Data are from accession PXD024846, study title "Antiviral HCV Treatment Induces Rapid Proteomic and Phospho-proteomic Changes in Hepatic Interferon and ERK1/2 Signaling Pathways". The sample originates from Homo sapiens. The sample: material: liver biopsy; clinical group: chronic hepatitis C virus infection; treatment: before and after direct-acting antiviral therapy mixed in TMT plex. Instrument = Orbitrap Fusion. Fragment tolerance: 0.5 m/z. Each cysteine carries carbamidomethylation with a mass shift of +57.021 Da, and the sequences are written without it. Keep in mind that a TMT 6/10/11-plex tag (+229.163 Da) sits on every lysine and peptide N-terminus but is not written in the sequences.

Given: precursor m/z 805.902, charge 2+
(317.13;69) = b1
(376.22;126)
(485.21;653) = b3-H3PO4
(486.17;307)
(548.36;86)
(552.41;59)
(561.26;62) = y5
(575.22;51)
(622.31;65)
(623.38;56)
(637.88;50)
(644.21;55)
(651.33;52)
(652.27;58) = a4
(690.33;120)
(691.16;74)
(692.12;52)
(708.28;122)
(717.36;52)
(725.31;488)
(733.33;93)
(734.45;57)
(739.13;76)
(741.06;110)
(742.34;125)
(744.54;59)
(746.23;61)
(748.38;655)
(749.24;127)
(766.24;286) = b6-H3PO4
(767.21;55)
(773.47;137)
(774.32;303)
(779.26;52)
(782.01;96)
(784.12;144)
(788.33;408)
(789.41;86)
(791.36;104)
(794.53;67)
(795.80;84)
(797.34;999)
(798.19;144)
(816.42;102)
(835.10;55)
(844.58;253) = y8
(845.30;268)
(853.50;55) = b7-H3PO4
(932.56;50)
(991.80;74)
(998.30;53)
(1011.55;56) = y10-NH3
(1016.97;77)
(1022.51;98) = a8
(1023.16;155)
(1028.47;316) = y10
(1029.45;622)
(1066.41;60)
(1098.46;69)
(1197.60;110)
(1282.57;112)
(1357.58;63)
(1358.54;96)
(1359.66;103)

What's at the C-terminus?
Arginine, symbol R.

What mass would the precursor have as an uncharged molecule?
Take the m/z, subtract 1.00728, multiply what remains by 2, and you get 1609.789 Da.

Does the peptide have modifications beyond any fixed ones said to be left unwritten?
Yes, namely phosphorylation on S3.

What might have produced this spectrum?
SVS(ph)PSPSVLSEGR (95%)

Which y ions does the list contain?
y5, y8 and y10.